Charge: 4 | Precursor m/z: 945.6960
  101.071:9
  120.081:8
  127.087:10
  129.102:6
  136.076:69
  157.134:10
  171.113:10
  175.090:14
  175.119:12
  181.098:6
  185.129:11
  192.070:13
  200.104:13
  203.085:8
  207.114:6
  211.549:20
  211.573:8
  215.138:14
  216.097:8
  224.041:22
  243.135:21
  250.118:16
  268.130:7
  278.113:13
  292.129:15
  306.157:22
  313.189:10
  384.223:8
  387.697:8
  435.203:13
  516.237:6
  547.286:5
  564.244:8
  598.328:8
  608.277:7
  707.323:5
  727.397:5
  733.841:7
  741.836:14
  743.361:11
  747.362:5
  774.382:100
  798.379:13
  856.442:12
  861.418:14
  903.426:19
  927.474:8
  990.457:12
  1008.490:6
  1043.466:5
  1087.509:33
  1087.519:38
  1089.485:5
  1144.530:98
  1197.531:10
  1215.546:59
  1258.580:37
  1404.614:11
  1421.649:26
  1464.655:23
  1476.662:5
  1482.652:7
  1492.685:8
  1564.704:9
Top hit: AMTNLASHSTSNPTSIAQYGAIAAYNGPSEPLEEMR, highly likely
Modified residues: none | Formula: C160H251N45O57S2 | Theoretical neutral mass: 3778.7567 Da | Precursor error: -0.5 ppm | Cleavages seen: 15 of 35 | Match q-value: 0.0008 | From protein: Aspartate aminotransferase (aspB, P53001) | Location: 258-293 | Taxon: Bacillus subtilis
Peak assignments: 101.071 -> imm Q, 136.076 -> imm Y, 157.134 -> internal LA-CO, 175.090 -> a2, 175.119 -> y1, 185.129 -> internal LA, 200.104 -> internal AQ, 203.085 -> b2, 215.138 -> internal LE-CO, 216.097 -> internal TN, 243.135 -> internal LE, 250.118 -> internal YN-CO, 278.113 -> internal YN, 292.129 -> internal QY, 306.157 -> y2, 313.189 -> internal IAQ, 387.697 -> y6++, 435.203 -> y3, 564.244 -> y4, 608.277 -> b12++, 707.323 -> b14++, 741.836 -> b15-H2O++, 774.382 -> y6, 798.379 -> b16-H2O++, 903.426 -> y7, 990.457 -> y8, 1087.509 -> y9, 1144.530 -> y10, 1197.531 -> b12-H2O, 1215.546 -> b12, 1258.580 -> y11, 1404.614 -> y12-NH3, 1421.649 -> y12, 1482.652 -> b15-H2O, 1492.685 -> y13

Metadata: This sample is of Bacillus subtilis subsp. subtilis str. 168 origin. The sample: strain: 168. The protease here was trypsin. Instrument | Q Exactive.